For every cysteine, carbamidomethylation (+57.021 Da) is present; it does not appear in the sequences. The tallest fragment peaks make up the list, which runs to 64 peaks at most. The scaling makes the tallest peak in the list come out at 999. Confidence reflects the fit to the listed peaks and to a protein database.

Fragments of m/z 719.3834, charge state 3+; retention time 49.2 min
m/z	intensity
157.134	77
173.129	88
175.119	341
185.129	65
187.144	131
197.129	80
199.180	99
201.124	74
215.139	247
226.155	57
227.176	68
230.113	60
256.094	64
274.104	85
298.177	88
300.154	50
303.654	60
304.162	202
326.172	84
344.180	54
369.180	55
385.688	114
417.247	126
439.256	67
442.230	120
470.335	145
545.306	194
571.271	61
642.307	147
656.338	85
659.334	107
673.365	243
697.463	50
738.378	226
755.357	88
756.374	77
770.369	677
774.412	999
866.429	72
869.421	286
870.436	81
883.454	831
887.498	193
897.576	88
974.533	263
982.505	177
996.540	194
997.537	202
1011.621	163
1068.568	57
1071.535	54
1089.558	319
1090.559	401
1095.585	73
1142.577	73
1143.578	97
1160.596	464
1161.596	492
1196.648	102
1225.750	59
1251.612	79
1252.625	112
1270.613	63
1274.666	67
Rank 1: KPETDAQLIADSITQQLER (confidence 0.99)
PTMs: none; Formula: C91H154N26O34; Explained intensity: 81%; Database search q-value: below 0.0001; Stretches of unproven order: K1-P2, E3-D5
Assignments: 157.134 is int. IA-CO, 173.129 is int. SI-CO, 175.119 is y1, 185.129 is int. IA, 187.144 is int. IT-CO, 197.129 is int. IT-H2O, 199.180 is int. LI-CO, 201.124 is int. SI, 215.139 is int. IT, 226.155 is b2, 227.176 is int. LI, 230.113 is int. TQ, 256.094 is int. ADS-H2O, 274.104 is int. ADS, 300.154 is int. IAD, 304.162 is y2, 385.688 is b7^2, 417.247 is y3, 442.230 is b8^2, 545.306 is y4, 571.271 is b5, 642.307 is b6, 656.338 is y5-NH3, 673.365 is y5, 770.369 is b7, 774.412 is y6, 866.429 is b8-NH3, 870.436 is b16^2, 883.454 is b8, 887.498 is y7, 974.533 is y8, 982.505 is b18-H2O^2, 996.540 is b9, 997.537 is b9 isotope, 1071.535 is y9-H2O, 1089.558 is y9, 1090.559 is y9 isotope, 1142.577 is y10-H2O, 1143.578 is y10-NH3, 1160.596 is y10, 1161.596 is y10 isotope, 1251.612 is b12-H2O, 1252.625 is b12-H2O isotope

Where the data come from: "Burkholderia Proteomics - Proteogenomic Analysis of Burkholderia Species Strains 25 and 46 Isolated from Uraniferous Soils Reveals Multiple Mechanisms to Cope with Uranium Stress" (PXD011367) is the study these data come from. In terms of species, the sample is from Burkholderia sp. H5.7(2011). Conditions of this sample: strain: SRS-46; genome: SAMN08567954; material: cells; treatment: uranyl nitrate; dose: 1000 µM uranium; time: 1 day; medium: 4 M medium with 0.04% yeast extract. Proteolysis: trypsin. Measured on Q Exactive.